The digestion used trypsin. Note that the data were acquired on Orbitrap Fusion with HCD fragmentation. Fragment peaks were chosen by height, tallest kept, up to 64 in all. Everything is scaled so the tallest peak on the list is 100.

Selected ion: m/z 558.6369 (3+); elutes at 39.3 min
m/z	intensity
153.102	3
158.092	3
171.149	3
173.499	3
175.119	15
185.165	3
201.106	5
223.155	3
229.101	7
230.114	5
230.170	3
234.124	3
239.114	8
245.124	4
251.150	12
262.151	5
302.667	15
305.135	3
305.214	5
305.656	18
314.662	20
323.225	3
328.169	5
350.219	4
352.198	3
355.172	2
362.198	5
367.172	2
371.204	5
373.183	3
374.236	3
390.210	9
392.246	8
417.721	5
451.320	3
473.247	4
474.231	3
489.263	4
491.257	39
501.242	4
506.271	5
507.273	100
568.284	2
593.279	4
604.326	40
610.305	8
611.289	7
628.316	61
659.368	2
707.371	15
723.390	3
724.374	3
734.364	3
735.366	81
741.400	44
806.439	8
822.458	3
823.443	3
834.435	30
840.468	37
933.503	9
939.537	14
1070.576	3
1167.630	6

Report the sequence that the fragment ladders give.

Precursor m/z 558.6369 at 3+ works out to 1672.889 Da neutral mass.

The y ladder begins at 19.018 (water plus a proton) and is read from the C-terminus:
y1 175.119: +156.101 = R
y2 262.151: +87.032 = S
y3 390.210: +128.059 = Q
y4 491.257: +101.047 = T
y5 628.316: +137.059 = H
y6 741.400: +113.084 = L/I
y7 840.468: +99.068 = V
y8 939.537: +99.069 = V
y9 1070.576: +131.039 = M
y10 1167.630: +97.054 = P
From the final y ion to the full peptide (MH+): 506.27 = possibly A + M, or D + S, after taking off the terminal +304.21 (order not shown)

Reading the b ions from the N-terminus, with a proton (1.007) as the start:
b1 392.246: +391.239 = S with the terminal +304.21
b2 507.273: +115.027 = D
b3 604.326: +97.053 = P
b4 735.366: +131.040 = M
b5 834.435: +99.069 = V
b6 933.503: +99.068 = V

Record: peptide [TMTpro]-SDPMVVLHTQSR, matched; mass 1672.889 Da, calculated. Telling L from I takes more than these masses.

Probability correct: 0.99
Interpreted peaks: {"y1+ +R": 175.119, "y2+ +S": 262.151, "y3+ +Q": 390.210, "y4+ +T": 491.257, "y5+ +H": 628.316, "y5++": 314.662, "y6+ +L": 741.400, "y6++": 371.204, "y7+ +V": 840.468, "y8+ +V": 939.537, "y9+ +M": 1070.576, "y10+ +P": 1167.630, "b1+ +[TMTpro]-S": 392.246, "b2+ +D": 507.273, "b3+ +P": 604.326, "b4+ +M": 735.366, "b5+ +V": 834.435, "b6+ +V": 933.503, "y1-NH3+": 158.092, "y2-NH3+": 245.124, "y3-NH3+": 373.183, "y4-H2O+": 473.247, "y4-NH3+": 474.231, "y5-H2O+": 610.305, "y5-NH3+": 611.289, "y5-H2O++": 305.656, "y6-H2O+": 723.390, "y6-NH3+": 724.374, "y6-H2O++": 362.198, "y7-H2O+": 822.458, "y7-NH3+": 823.443, "b2-H2O+": 489.263, "a4+": 707.371, "a5+": 806.439, "internal PM-CO": 201.106, "internal LH-CO": 223.155, "internal PM": 229.101, "internal TQ": 230.114, "internal HT": 239.114, "internal LH": 251.150, "internal PMV": 328.169, "internal VLH": 350.219, "internal LHT": 352.198, "internal HTQ": 367.172, "tag ion": 305.214}